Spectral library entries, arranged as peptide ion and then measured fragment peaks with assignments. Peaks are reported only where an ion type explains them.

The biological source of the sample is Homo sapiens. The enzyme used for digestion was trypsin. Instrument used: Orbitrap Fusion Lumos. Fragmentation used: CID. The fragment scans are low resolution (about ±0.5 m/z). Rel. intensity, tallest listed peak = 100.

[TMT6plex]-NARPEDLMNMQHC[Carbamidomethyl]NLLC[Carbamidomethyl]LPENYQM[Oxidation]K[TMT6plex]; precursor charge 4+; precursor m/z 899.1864
> peak 814.6 100 <y4>
> peak 1221.0 57 <b18²⁺>
> peak 1154.7 55 <y7>
> peak 1155.6 46 <y7 isotope>
> peak 578.0 38 <y7²⁺>
> peak 928.1 28 <y5>
> peak 1027.9 13 <b15²⁺>
> peak 634.5 10 <y8²⁺>
> peak 834.0 9 <b12²⁺>
> peak 1164.4 8 <b17²⁺>
> peak 523.4 8 <y2>
Assignment confidence: confident

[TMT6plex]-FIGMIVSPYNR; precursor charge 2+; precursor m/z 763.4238
> peak 1036.7 100 <y9>
> peak 1149.7 78 <y10>
> peak 977.7 61 <b7>
> peak 890.6 56 <b6>
> peak 377.3 51 <b1>
> peak 678.5 49 <b4>
> peak 754.6 45 <p-H2O²⁺>
> peak 791.5 43 <b5>
> peak 735.4 41 <y6>
> peak 636.3 36 <y5>
> peak 490.3 36 <b2 or y8²⁺>
> peak 547.5 27 <b3>
> peak 848.5 26 <y7>
> peak 549.3 24 <y4>
> peak 979.7 20 <y8>
> peak 650.4 18 <a4>
> peak 462.3 16 <a2>
> peak 349.4 15 <a1>
> peak 532.3 15 <y4-NH3>
> peak 1351.8 14 <b10>
Assignment confidence: confident

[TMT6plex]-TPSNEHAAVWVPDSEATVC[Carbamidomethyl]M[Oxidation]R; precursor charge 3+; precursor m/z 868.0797
> peak 711.7 100 <b11²⁺>
> peak 1181.6 67 <y10>
> peak 569.1 64 <b9²⁺>
> peak 662.2 59 <b10²⁺>
> peak 1182.6 53 <y10 isotope>
> peak 519.5 41 <b8²⁺>
> peak 484.0 19 <b7²⁺>
> peak 448.4 9 <b6²⁺>
> peak 1466.7 9 <y12>
> peak 640.5 9 <y11²⁺>
> peak 1281.6 8 <y11 isotope>
> peak 1280.7 8 <y11>
> peak 591.5 6 <y10²⁺>
> peak 758.5 6 <b5>
> peak 969.5 4 <y8>
> peak 682.4 3 <y5>
> peak 1421.8 2 <b11>
> peak 970.5 2 <y8 isotope>
Assignment confidence: confident

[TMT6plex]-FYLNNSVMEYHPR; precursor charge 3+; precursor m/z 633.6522
> peak 832.5 100 <y6>
> peak 475.9 60 <b6-H2O²⁺>
> peak 814.5 36 <b11²⁺>
> peak 701.4 33 <y5>
> peak 525.5 31 <b7-H2O²⁺>
> peak 484.8 30 <b6²⁺>
> peak 572.4 25 <y4>
> peak 416.8 22 <y6²⁺>
> peak 767.5 21 <b4>
> peak 950.6 20 <b6-H2O>
> peak 653.5 20 <b3>
> peak 272.2 18 <y2>
> peak 931.5 18 <y7>
> peak 1067.7 17 <b7>
> peak 409.2 16 <y3>
> peak 968.6 16 <b6>
> peak 540.4 15 <b2>
> peak 833.4 12 <y6 isotope>
> peak 466.5 11 <y7²⁺>
Assignment confidence: confident

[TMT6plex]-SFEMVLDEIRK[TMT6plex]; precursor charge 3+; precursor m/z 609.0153
> peak 387.8 100 <y4²⁺>
> peak 591.2 80 <b8²⁺>
> peak 323.3 75 <y3²⁺>
> peak 1051.6 62 <b7>
> peak 376.3 40 <y1>
> peak 823.5 37 <b5>
> peak 755.0 33 <y10²⁺>
> peak 1180.7 31 <b8>
> peak 593.4 31 <b3>
> peak 724.4 29 <b4>
> peak 515.4 23 <y2-NH3>
> peak 616.8 16 <y8²⁺>
> peak 603.1 12 <p-H2O³⁺>
> peak 936.6 12 <b6>
> peak 628.5 10 <y3-NH3>
> peak 872.6 10 <y5-NH3>
> peak 1052.6 9 <b7 isotope>
> peak 681.5 8 <y9²⁺>
> peak 757.5 8 <y4-NH3>
Assignment confidence: confident

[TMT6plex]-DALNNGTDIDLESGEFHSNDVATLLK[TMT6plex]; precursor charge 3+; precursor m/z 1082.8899
> peak 1188.0 100 <b20²⁺>
> peak 873.7 66 <y6>
> peak 1189.8 63 <y9>
> peak 1029.8 56 <b17²⁺>
> peak 995.4 54 <y16²⁺>
> peak 774.6 54 <y5>
> peak 1258.7 54 <b10>
> peak 1237.5 48 <b21²⁺>
> peak 1190.8 46 <y9 isotope>
> peak 1273.1 42 <b22²⁺>
> peak 1259.7 41 <b10 isotope>
> peak 1500.8 37 <b12>
> peak 1109.5 30 <y18²⁺>
> peak 489.4 27 <y2>
> peak 1326.8 25 <y10>
> peak 664.1 25 <y10²⁺ or y16³⁺>
> peak 1143.7 25 <b9>
> peak 1371.1 23 <b24-H2O²⁺ or b24-NH3²⁺>
> peak 1102.7 23 <y8>
> peak 1922.0 23 <b16 isotope>
> peak 703.6 23 <y4>
> peak 1921.0 22 <b16>
> peak 1360.1 22 <y23²⁺>
> peak 1501.8 22 <b12 isotope>
> peak 1774.0 22 <b15>
> peak 1775.0 21 <b15 isotope>
> peak 1327.8 19 <y10 isotope>
> peak 988.7 19 <y7>
> peak 376.3 19 <y1>
> peak 1371.8 18 <b11>
Assignment confidence: confident